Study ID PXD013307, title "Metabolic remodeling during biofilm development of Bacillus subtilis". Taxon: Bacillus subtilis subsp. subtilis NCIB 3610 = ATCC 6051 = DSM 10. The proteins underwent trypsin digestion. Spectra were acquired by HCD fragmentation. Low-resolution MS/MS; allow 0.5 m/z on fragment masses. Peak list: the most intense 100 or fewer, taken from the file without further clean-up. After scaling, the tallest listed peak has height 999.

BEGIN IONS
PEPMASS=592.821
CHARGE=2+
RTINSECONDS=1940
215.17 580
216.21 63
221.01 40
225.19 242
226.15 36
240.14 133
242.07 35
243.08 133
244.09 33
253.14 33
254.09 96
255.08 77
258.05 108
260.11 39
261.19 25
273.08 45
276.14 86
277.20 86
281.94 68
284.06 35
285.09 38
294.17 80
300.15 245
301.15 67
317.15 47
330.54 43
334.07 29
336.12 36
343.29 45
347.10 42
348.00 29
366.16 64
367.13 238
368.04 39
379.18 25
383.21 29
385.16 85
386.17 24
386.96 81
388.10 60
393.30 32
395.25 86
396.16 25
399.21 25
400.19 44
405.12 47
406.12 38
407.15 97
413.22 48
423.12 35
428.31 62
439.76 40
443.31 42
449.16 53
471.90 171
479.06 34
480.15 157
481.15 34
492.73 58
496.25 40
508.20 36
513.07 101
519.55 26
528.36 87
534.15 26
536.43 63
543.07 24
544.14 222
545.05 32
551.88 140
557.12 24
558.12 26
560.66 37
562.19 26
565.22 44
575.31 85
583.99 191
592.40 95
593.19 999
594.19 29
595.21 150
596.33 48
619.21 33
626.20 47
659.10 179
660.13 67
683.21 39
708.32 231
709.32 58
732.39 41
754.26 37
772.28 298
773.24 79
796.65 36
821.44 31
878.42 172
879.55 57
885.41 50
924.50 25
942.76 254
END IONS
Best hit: ELGIIDHM[Oxidation]IK
Confidence: 99%
Other contenders: none
PTMs: oxidation on M8
Matched intensity: 39%
Protein: Acetyl-coenzyme A carboxylase carboxyl transferase subunit alpha (accA, O34847)
Position in protein: 256-265
Precursor neutral mass: 1183.627 Da
Order not fixed by the main ion series: I9-K10
Peak labels:
260.11 → y(2)
407.15 → y(3)
544.14 → y(4)
659.10 → y(5)
772.28 → y(6)
885.41 → y(7)
942.76 → y(8)
471.90 → y(8)²⁺
528.36 → y(9)²⁺
243.08 → b(2)
300.15 → b(3)
413.22 → b(4)
242.07 → y(2)-H2O
754.26 → y(6)-H2O
924.50 → y(8)-H2O
225.19 → b(2)-H2O
281.94 → b(3)-H2O
395.25 → b(4)-H2O
508.20 → b(5)-H2O
215.17 → a(2)
385.16 → a(4)
583.99 → precursor-H2O²⁺
396.16 → b(4)-H2O 13C
545.05 → y(4) 13C
660.13 → y(5) 13C
773.24 → y(6) 13C